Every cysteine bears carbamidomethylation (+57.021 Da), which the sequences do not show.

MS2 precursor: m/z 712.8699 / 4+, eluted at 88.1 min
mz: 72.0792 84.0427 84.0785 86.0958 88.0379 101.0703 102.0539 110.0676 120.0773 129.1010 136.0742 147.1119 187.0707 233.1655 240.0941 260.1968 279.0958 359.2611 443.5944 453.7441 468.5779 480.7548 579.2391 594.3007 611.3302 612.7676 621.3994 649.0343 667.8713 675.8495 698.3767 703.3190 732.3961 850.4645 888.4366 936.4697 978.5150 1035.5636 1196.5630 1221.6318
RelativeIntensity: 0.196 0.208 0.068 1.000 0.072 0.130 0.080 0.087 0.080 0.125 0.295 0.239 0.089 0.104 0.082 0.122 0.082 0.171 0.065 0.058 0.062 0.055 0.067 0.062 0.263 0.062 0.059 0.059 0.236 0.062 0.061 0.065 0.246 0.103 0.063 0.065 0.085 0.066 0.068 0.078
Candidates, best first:
  KPAHIFLDELGIEYDEQDNYVVIK - high, 90%
Molecular formula: C131H198N30O41 | Theoretical neutral mass: 2847.4331 Da | Error: +6.1 ppm | Cleavages seen: 9 of 23
Interpreted peaks: 72.0792 = imm(V), 84.0427 = imm(E-H2O), 86.0958 = imm(L/I), 88.0379 = imm(D), 101.0703 = imm(Q), 102.0539 = imm(E), 110.0676 = imm(H), 120.0773 = imm(F), 129.1010 = y1-H2O, 136.0742 = imm(Y), 147.1119 = y1, 260.1968 = y2, 279.0958 = YD internal, 359.2611 = y3, 480.7548 = y8-H2O^2+, 611.3302 = b11^2+, 621.3994 = y5, 667.8713 = b12^2+, 732.3961 = b13^2+, 850.4645 = y7, 978.5150 = y8, 1221.6318 = b11

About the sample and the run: Sampled organism(s): Morus alba. Conditions of this sample: material: suspension culture cells; extract: total protein, phenol extraction, tryptic digest. Proteolysis: trypsin. The fragmentation method was CID, and the measurements were made on 6550 iFunnel Q-TOF LC/MS.